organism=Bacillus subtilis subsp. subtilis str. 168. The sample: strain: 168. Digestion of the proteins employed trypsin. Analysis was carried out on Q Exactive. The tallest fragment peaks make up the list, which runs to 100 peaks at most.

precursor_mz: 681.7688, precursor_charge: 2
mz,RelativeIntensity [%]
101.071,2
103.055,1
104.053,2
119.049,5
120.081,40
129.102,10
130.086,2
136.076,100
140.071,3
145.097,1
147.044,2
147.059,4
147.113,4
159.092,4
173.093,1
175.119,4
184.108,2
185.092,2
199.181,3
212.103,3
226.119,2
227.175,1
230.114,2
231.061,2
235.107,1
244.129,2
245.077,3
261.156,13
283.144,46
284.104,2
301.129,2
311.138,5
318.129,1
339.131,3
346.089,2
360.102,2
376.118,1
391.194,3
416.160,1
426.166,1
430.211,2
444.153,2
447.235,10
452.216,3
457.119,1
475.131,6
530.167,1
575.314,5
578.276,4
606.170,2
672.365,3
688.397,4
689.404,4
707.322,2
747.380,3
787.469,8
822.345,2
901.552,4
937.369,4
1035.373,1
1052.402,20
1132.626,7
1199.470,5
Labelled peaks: 136.08 Y immonium, 283.14 a2, 120.08 F immonium, 1052.40 y8, 261.16 y2, 447.24 y3, 129.10 y1-H2O, 475.13 internal-DDDE, 1199.47 y9, 311.14 b2, 147.11 y1, 937.37 y7, 159.09 W immonium, 578.28 y4, 245.08 internal-DE, 822.35 y6, 130.09 y1-NH3, 244.13 y2-NH3, 430.21 y3-NH3, 707.32 y5, 360.10 internal-DDE, 346.09 internal-DDD, 104.05 M immonium, 301.13 internal-WN, 231.06 internal-DD, 318.13 internal-MW, 426.17 b3, 376.12 internal-DEM, 1035.37 y8-NH3
Match: YFDDDEMWNK
Posterior probability: 99%
PTMs: none
Theoretical neutral mass: 1361.5234 Da
Precursor error: -0.3 ppm
From protein: Threonine--tRNA ligase 1 (thrS, P18255)
Protein's organism: Bacillus subtilis
Measured neutral mass: 1361.523 Da
Stretches of unproven order: none